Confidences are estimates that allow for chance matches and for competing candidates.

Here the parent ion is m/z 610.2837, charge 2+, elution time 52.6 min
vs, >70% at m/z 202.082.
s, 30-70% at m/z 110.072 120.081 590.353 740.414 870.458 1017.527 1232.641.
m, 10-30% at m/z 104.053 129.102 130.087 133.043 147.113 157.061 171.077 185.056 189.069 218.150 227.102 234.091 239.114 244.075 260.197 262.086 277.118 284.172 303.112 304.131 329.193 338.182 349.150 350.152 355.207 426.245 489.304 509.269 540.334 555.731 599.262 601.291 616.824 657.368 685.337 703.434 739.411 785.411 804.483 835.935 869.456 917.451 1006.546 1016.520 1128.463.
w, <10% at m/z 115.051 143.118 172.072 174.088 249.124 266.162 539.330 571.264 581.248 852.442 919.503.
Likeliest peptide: NGMMESQLPGR (fairly confident)
Mods: none | Formula: C48H82N16O17S2 | Bond coverage: 4 of 10 | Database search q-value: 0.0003 | Residues the ladder does not order: N1-G2, M4-E5, S6-L8, P9-R11
Ions assigned: 917.451 = y8 | 329.193 = y3 | 657.368 = y6 | 303.112 = b3 | 104.053 = Imm-M | 172.072 = b2
Probably co-isolated: C(+57.02)TVTHPESDTLTGTIAK, charge 3, m/z 610.97; its peaks: 147.113 = y1 | 218.150 = y2 | 262.086 = b2 | 489.304 = y5 | 590.353 = y6 | 599.262 = b5 | 703.434 = y7 | 804.483 = y8 | 1006.546 = y10 | 1128.463 = b10 | 1232.641 = y12

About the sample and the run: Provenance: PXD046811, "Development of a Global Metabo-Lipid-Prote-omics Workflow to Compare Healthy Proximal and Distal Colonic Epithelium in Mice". Organism of origin: Mus musculus. Recorded for this sample: genotype: wild type; health: healthy. Digestion was done with trypsin. MS/MS on Q Exactive HF-X, fragmentation by HCD.